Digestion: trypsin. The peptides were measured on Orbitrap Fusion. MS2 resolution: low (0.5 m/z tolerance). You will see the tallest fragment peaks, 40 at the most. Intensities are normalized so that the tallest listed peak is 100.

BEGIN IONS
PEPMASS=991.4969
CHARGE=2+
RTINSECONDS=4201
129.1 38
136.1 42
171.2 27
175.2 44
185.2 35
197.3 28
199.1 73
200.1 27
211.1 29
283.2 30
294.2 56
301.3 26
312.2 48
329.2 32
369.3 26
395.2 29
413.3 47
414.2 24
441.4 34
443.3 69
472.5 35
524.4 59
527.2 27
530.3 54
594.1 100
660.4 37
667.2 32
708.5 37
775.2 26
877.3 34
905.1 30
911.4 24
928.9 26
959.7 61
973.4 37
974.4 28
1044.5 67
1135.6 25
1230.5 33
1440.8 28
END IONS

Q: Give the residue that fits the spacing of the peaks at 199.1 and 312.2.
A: Here the gap is 113.1, a match for leucine or isoleucine (L/I) with its residue mass of 113.1.

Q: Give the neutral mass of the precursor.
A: 1980.979 Da; that is (m/z − 1.00728) times 2.

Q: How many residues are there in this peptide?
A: The peptide is 18 residues long.

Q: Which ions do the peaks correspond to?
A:
443.3 y(4)
530.3 y(5)
973.4 y(9)
1044.5 y(10)
1230.5 y(11)
1440.8 y(13)
199.1 b(2)
312.2 b(3)
413.3 b(4)
129.1 y(1)-H2O
329.2 y(3)-NH3
294.2 b(3)-H2O
395.2 b(4)-H2O
171.2 a(2)
974.4 y(9) 13C

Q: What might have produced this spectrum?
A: TPLTEPLWAEQADSPQAK
Conf.: almost certain

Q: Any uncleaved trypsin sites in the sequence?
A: None.